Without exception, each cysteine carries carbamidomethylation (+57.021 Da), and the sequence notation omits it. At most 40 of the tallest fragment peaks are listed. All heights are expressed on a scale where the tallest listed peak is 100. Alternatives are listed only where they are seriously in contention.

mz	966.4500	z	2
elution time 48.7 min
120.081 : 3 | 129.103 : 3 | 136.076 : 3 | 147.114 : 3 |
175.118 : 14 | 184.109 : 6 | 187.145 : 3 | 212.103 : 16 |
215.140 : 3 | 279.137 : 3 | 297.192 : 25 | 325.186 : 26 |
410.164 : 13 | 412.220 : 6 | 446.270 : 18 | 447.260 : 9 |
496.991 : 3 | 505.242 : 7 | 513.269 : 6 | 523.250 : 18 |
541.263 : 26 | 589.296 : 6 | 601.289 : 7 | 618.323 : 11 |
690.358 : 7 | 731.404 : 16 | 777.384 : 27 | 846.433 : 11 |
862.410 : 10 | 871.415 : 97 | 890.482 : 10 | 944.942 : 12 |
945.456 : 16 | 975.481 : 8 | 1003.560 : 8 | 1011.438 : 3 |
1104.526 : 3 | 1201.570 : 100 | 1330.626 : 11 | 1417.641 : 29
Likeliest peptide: (carb)-FPGGLSEPEEDIGDTAVR
How sure: 99%
Molecular formula: C82H126N22O32; Theoretical neutral mass: 1930.8909 Da; Mass error: -2.8 ppm; Bond coverage: 11 of 17; From protein: Nucleoside diphosphate-linked moiety X motif 6 (NUDT6, P53370); Location: 173-190; Protein's organism: Homo sapiens; Neutral mass: 1930.885 Da; Residues whose order the peaks leave open: P2-L5, G13-D14, T15-V17
Assigned peaks:
120.081 : 3 [F immonium] | 129.103 : 3 [unknown] | 136.076 : 3 [unknown] | 147.114 : 3 [unknown] |
175.118 : 14 [y1] | 184.109 : 6 [unknown] | 187.145 : 3 [unknown] | 212.103 : 16 [internal-PGG] |
215.140 : 3 [unknown] | 279.137 : 3 [unknown] | 297.192 : 25 [unknown] | 325.186 : 26 [internal-PGGL] |
410.164 : 13 [unknown] | 412.220 : 6 [internal-PGGLS] | 446.270 : 18 [y4] | 447.260 : 9 [unknown] |
496.991 : 3 [unknown] | 505.242 : 7 [unknown] | 513.269 : 6 [unknown] | 523.250 : 18 [unknown] |
541.263 : 26 [internal-PGGLSE] | 589.296 : 6 [unknown] | 601.289 : 7 [y11^2] | 618.323 : 11 [y6] |
690.358 : 7 [unknown] | 731.404 : 16 [y7] | 777.384 : 27 [unknown] | 846.433 : 11 [y8] |
862.410 : 10 [y17-H2O^2] | 871.415 : 97 [y17^2] | 890.482 : 10 [unknown] | 944.942 : 12 [unknown] |
945.456 : 16 [unknown] | 975.481 : 8 [y9] | 1003.560 : 8 [unknown] | 1011.438 : 3 [unknown] |
1104.526 : 3 [y10] | 1201.570 : 100 [y11] | 1330.626 : 11 [y12] | 1417.641 : 29 [y13]

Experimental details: Origin (species): Homo sapiens. For digestion, trypsin was used. MS/MS fragmentation: HCD.